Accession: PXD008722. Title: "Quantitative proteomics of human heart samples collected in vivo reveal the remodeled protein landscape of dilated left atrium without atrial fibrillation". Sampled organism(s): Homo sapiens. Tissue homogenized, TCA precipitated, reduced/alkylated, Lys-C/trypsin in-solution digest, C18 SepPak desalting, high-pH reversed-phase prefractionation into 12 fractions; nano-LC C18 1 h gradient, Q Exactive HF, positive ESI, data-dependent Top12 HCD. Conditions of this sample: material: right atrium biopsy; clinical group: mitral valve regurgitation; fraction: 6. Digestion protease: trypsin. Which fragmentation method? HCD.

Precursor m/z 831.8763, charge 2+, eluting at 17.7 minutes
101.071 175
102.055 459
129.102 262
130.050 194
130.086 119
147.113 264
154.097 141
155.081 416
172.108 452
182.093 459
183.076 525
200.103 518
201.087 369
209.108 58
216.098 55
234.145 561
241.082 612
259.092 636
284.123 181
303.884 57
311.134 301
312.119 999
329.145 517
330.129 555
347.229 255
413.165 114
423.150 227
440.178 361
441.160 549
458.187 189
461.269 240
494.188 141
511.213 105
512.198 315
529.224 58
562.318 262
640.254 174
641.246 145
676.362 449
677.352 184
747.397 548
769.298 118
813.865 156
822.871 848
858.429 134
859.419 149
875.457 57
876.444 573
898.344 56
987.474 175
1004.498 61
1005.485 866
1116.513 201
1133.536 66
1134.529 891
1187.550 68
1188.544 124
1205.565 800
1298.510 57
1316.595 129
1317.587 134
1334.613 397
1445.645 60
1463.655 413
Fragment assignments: 147.113 [y1 +K], 234.145 [y2 +S], 347.229 [y3 +L], 461.269 [y4 +N], 562.318 [y5 +T], 676.362 [y6 +N], 747.397 [y7 +A], 876.444 [y8 +Q[Deamidated]], 1005.485 [y9 +E], 1134.529 [y10 +E], 1205.565 [y11 +A], 1334.613 [y12 +E], 1463.655 [y13 +E], 200.103 [b2 +QA], 329.145 [b3 +E], 458.187 [b4 +E], 529.224 [b5 +A], 129.102 [y1-H2O], 130.086 [y1-NH3], 858.429 [y8-H2O], 859.419 [y8-NH3], 987.474 [y9-H2O], 1116.513 [y10-H2O], 1187.550 [y11-H2O], 1188.544 [y11-NH3], 1316.595 [y12-H2O], 1317.587 [y12-NH3], 1445.645 [y13-H2O], 182.093 [b2-H2O], 183.076 [b2-NH3], 311.134 [b3-H2O], 312.119 [b3-NH3], 440.178 [b4-H2O], 441.160 [b4-NH3], 511.213 [b5-H2O], 512.198 [b5-NH3], 640.254 [b6-H2O], 641.246 [b6-NH3], 769.298 [b7-H2O], 898.344 [b8-H2O], 1298.510 [b12-H2O], 101.071 [a1], 172.108 [a2], 822.871 [parent-H2O++], 201.087 [int(AE)], 216.098 [int(NT)], 241.082 [int(EE-H2O)], 259.092 [int(EE)], 330.129 [int(AEE)], 102.055 [immonium E]
Leading candidate: QAEEAEEQ[Deamidated]ANTNLSK - 95%
Elemental formula: C66H107N19O31; Calculated mass: 1661.7380 Da; Error: +0.0 ppm; Intensity explained: 90%